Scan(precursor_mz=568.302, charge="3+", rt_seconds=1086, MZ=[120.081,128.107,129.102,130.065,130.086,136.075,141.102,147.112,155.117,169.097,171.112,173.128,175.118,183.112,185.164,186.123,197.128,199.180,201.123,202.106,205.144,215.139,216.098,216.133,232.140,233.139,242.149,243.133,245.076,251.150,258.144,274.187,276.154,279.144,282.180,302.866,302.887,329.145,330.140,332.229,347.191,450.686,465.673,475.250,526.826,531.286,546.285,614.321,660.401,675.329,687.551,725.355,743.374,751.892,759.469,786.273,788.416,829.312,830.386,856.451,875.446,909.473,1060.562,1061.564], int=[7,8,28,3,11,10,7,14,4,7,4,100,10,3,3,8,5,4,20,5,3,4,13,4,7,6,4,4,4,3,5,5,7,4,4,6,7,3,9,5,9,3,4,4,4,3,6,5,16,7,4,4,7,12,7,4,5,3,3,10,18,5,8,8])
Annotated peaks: y1 = 147.112, y2 = 276.154, y3 = 347.191, y4 = 475.250, y5 = 546.285, y6 = 675.329, y7 = 788.416, y8 = 875.446, y9 = 1060.562, y13++ = 751.892, b2 = 201.123, y1-H2O = 129.102, y1-NH3 = 130.086, y2-H2O = 258.144, y13-NH3++ = 743.374, b2-H2O = 183.112, a2 = 173.128, int(LE-CO) = 215.139, int(TN) = 216.098, int(LE) = 243.133, int(EAQ) = 329.145, int(TNN) = 330.140, y9 13C = 1061.564
Ranked matches:
1. TVTNNLK[Carbamidomethyl]SLEAQAEK: 90%
Formula: C71H123N21O27
Theoretical neutral mass: 1701.8897 Da
Backbone bonds with an ion: 10 of 14
Species: Mus musculus
Order taken from the database: T1-V2, T3-L6

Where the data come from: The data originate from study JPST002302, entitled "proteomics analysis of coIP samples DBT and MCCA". The analysed material came from Mus musculus. Co-immunoprecipitation proteomics from mouse hearts to examine interaction partners of BCKDH complex component DBT and of MCCA in wild type versus mitolnc-deficient mice. Specific antibody pull-downs are compared with IgG control pull-downs, with three biological replicates per group, each analysed as several runs. Sample conditions: treatment: anti-MCCA antibody pull-down. Cleaved with trypsin. Instrument = Q Exactive; fragmentation = HCD.